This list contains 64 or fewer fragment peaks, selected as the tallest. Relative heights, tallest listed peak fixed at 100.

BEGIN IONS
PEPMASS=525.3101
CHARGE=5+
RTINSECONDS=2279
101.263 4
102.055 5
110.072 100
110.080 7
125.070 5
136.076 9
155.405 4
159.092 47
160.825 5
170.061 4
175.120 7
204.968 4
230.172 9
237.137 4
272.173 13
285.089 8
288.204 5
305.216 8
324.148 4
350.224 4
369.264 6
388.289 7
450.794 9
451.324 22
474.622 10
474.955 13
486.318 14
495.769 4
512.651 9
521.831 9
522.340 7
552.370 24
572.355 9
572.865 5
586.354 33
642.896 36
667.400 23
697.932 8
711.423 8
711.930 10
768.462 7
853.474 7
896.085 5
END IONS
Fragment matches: 451.324 y1, 552.370 y2, 369.264 b1^2, 450.794 b2^2, 486.318 b3^2, 521.831 b4^2, 586.354 b5^2, 642.896 b6^2, 711.423 b7^2, 474.622 b7^3, 853.474 y12-NH3^2, 237.137 VH internal, 324.148 HW internal, 102.055 imm. E, 110.072 imm. H, 136.076 imm. Y, 159.092 imm. W, 305.216 whole tag, 474.955 b7^3 M+1, 711.930 b7^2 M+1
Sequence: (+304.21)-K(+304.21)YAAELHLVHWNTK(+304.21)
Estimated confidence: 0.90
Modified residues: a TMTpro tag on the N-terminus, a TMTpro tag on K1 and a TMTpro tag on K14
Formula: C104[13C]21H195N25[15N]6O29
Error: -4.7 ppm
Intensity explained: 70%
Bonds covered: 9 of 13
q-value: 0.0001
Neutral mass: 2621.514 Da

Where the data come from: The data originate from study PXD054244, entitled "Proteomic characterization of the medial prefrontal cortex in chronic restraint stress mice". Sample: Mus musculus. Sample details: material: medial prefrontal cortex. Digestion: trypsin. What were the spectra measured on? Orbitrap Fusion Lumos.